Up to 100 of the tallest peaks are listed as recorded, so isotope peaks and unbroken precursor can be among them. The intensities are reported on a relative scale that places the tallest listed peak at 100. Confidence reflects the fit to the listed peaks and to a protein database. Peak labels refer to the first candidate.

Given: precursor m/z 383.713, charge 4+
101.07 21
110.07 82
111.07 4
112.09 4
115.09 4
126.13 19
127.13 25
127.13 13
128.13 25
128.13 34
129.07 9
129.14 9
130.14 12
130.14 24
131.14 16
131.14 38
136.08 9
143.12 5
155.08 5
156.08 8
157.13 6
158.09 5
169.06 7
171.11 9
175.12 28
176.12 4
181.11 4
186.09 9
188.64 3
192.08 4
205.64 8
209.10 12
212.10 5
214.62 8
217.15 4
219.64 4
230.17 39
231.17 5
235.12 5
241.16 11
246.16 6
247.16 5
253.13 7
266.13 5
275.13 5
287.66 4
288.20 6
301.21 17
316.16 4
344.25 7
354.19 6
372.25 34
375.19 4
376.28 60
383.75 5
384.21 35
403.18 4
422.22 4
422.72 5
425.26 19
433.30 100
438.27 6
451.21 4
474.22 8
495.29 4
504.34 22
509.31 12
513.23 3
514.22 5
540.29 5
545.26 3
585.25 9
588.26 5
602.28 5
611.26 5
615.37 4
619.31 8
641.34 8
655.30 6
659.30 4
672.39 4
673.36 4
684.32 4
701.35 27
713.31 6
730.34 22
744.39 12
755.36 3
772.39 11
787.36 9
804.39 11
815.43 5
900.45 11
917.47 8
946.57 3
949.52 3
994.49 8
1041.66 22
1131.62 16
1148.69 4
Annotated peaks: [(376.28, "y1 +K(tmt)"), (188.64, "y1++"), (433.30, "y2 +G"), (217.15, "y2++"), (504.34, "y3 +A"), (171.11, "b2 +LG"), (701.35, "b7"), (772.39, "b8 +A"), (422.22, "b9++ +A"), (900.45, "b10 +G"), (615.37, "y4-NH3"), (672.39, "y5-NH3"), (684.32, "b7-NH3"), (755.36, "b8-NH3"), (143.12, "a2"), (673.36, "a7"), (744.39, "a8"), (266.13, "internal GAH"), (403.18, "internal GAHH"), (101.07, "Imm-Q"), (110.07, "Imm-H"), (230.17, "cleaved tag"), (126.13, "tag reporter"), (127.13, "tag reporter"), (127.13, "tag reporter"), (128.13, "tag reporter"), (128.13, "tag reporter"), (129.14, "tag reporter"), (130.14, "tag reporter"), (130.14, "tag reporter"), (131.14, "tag reporter"), (131.14, "tag reporter"), (111.07, "Imm-H isotope"), (231.17, "cleaved tag isotope")]
Top candidate: LGQGAHHAAGQAGK(tmt) (99%)
Explained intensity: 55%; Backbone bonds with an ion: 8 of 13; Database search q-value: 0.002; Organism: Homo sapiens; Precursor neutral mass: 1530.823 Da

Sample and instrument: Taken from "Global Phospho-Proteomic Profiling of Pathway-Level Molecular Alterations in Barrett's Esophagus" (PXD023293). The analysed material came from Homo sapiens. Recorded for this sample: material: esophageal biopsy; multiplexed: Barrett's esophagus, paired adjacent normal and non-Barrett's control biopsies. Peptides were generated by digestion with trypsin. The mass spectrometer used for acquisition was Q Exactive HF-X. The peak lists were processed by MaxQuant, which moves fragments of known charge to their 1+ m/z.